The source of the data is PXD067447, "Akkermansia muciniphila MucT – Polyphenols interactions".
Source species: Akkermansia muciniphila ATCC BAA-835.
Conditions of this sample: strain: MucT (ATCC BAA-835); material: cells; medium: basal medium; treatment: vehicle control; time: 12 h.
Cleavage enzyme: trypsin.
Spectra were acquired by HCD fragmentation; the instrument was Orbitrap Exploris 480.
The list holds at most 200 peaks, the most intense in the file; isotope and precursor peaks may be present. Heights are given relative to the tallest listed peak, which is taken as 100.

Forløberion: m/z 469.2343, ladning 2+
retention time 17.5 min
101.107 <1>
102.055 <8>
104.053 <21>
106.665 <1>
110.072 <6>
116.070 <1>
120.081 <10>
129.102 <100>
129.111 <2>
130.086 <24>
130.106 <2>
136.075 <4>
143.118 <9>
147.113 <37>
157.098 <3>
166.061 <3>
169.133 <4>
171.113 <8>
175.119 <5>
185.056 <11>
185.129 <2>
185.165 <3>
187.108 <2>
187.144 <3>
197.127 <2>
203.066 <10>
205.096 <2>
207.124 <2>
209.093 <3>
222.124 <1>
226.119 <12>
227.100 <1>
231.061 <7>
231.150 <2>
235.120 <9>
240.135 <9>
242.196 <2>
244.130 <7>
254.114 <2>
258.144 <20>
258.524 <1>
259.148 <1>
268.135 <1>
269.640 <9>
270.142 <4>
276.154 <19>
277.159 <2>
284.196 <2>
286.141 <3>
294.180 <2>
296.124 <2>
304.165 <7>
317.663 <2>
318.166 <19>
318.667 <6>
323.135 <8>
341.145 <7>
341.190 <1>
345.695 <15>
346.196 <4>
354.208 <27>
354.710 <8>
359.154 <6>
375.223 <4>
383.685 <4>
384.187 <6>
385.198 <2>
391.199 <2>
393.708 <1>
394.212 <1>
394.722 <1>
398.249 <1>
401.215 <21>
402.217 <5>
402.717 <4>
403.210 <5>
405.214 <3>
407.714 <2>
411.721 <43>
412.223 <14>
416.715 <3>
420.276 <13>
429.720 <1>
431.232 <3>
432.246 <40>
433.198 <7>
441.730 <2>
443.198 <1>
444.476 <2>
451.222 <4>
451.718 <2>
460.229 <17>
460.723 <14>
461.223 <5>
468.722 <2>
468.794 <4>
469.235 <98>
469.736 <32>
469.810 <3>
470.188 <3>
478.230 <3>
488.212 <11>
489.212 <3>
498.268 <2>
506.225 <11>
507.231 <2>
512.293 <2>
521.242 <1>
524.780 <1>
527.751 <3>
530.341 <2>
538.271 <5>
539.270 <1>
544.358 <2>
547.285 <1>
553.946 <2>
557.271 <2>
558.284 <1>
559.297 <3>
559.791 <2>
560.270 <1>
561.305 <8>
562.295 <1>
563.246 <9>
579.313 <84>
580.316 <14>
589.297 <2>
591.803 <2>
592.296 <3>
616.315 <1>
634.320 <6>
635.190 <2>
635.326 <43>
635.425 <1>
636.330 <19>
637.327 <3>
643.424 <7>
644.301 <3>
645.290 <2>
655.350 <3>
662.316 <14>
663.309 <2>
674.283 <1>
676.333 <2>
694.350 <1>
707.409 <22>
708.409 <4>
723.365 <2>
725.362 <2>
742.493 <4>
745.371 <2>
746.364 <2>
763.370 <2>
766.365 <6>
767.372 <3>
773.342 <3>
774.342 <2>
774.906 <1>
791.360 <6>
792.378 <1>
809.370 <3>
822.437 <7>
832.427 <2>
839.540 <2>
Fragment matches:
y1	147.113
y2	276.154
y3	375.223
y4	432.246
y5	579.313
y6	707.409
y6^2+	354.208
y7	822.437
y7^2+	411.721
b2	231.061
b3	359.154
b4	506.225
b5	563.246
b6	662.316
b7	791.360
y1-H2O	129.102
y1-NH3	130.086
y2-H2O	258.144
y5-H2O	561.305
y6-NH3^2+	345.695
y7-NH3^2+	403.210
b3-H2O	341.145
b4-H2O	488.212
b6-H2O	644.301
b6-NH3	645.290
b7-H2O	773.342
a2	203.066
a4	478.230
a6	634.320
parent-H2O^2+	460.229
parent-NH3^2+	460.723
parent^2+	469.235
internal GV	157.098
internal FG	205.096
internal DK	244.130
internal GVE	286.141
internal FGV	304.165
internal DKF	391.199
immonium K	101.107
immonium E	102.055
immonium F	120.081
y1-H2O isotope	130.106
y2-H2O isotope	259.148
y2 isotope	277.159
y6-NH3^2+ isotope	346.196
y6^2+ isotope	354.710
y7^2+ isotope	412.223
parent-NH3^2+ isotope	461.223
parent^2+ isotope	469.736
b4-H2O isotope	489.212
b4 isotope	507.231
y5 isotope	580.316
y6 isotope	708.409
b7-H2O isotope	774.342
Proposed peptide: DDKFGVEK
Certainty: 0.99
Chemical formula: C41H64N10O15
Error: -1.3 ppm
Cleavages seen: 7 of 7
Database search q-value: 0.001
Species: Akkermansia muciniphila
Residues the ladder does not order: none